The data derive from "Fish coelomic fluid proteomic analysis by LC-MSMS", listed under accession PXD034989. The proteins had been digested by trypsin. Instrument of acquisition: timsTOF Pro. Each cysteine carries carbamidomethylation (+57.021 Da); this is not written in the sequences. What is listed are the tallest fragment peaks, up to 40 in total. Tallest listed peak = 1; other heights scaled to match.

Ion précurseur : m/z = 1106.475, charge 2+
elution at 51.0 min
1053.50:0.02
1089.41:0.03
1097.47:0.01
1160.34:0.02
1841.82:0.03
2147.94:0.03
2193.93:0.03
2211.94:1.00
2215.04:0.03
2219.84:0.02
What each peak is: {"1097.47": "p-H2O++", "1841.82": "y15+", "2211.94": "p+"}
Peptide candidates:
1. (pyro)-QGSDGCFIQQGTLYHNEM(ox)K: 60%
Neutral mass: 2210.935 Da